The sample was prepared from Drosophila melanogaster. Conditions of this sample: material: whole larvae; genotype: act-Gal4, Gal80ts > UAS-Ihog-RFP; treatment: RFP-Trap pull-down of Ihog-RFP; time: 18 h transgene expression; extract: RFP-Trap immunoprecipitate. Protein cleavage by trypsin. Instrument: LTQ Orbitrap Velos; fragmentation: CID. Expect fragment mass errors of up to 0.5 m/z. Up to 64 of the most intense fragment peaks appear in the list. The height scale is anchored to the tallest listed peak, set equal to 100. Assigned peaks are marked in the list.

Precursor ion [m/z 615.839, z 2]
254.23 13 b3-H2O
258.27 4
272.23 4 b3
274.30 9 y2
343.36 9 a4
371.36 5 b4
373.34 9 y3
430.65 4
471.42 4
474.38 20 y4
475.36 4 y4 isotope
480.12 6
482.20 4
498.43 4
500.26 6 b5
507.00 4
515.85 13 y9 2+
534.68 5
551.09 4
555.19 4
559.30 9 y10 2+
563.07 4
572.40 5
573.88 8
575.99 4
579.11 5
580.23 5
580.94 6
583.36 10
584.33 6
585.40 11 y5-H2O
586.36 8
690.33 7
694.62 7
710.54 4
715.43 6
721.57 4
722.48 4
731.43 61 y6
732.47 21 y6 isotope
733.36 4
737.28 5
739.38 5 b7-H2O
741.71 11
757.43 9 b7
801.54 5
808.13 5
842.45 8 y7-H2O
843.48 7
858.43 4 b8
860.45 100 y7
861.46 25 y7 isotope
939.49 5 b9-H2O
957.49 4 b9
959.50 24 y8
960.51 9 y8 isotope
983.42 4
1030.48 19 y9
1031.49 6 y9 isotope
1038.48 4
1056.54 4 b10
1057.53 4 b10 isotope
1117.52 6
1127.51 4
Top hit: LSAVEQETVVR
Confidence in the match: very strong
Close rivals: none
Chemical formula: C52H91N15O19 | Monoisotopic mass: 1229.6616 Da | Intensity explained: 69% | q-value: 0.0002 | Protein's organism: Drosophila melanogaster | Neutral mass: 1229.663 Da | Order not shown by the fragments: Q6-E7